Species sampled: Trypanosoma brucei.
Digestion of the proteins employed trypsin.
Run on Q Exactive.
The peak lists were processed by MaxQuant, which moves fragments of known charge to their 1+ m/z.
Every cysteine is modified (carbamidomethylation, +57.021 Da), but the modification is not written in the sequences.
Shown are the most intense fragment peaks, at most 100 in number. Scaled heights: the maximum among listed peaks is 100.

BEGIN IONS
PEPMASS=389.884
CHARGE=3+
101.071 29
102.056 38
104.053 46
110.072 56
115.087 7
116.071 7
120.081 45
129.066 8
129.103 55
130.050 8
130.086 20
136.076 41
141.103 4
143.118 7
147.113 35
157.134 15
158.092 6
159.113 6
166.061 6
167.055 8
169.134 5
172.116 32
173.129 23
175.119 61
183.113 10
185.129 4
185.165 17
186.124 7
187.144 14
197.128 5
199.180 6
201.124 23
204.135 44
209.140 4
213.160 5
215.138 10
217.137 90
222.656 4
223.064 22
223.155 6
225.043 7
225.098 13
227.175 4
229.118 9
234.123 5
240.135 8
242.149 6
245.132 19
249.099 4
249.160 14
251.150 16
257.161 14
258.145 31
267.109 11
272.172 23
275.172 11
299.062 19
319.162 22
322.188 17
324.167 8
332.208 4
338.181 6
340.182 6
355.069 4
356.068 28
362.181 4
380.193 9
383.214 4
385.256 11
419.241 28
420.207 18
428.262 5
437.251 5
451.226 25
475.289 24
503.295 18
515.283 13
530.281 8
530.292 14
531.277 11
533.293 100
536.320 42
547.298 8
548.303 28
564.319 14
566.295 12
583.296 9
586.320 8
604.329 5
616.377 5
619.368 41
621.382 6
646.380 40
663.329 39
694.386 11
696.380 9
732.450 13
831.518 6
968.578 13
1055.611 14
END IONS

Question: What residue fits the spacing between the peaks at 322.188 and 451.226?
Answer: Observed 129.038, residue mass 129.043, matched to glutamate (E).

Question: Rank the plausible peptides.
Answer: {"ALHELESLQK": 0.99}

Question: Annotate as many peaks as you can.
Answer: 147.11 = y1; 275.17 = y2; 475.29 = y4; 604.33 = y5; 185.13 = b2; 322.19 = b3; 451.23 = b4; 564.32 = b5; 129.10 = y1-H2O; 130.09 = y1-NH3; 257.16 = y2-H2O; 258.15 = y2-NH3; 586.32 = y5-H2O; 338.18 = b6-H2O++; 157.13 = a2; 536.32 = a5; 101.07 = immonium Q; 102.06 = immonium E; 110.07 = immonium H

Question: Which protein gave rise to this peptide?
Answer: Uncharacterized protein (Tb10.70.7300, Q38CF5), residues 935 to 944.

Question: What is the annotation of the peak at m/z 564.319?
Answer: Identity of m/z 564.319: b5 - the first 5 residues (ALHEL), charge 1+.

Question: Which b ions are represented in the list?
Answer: b2, b3, b4 and b5.

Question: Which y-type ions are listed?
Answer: y1, y2, y4 and y5.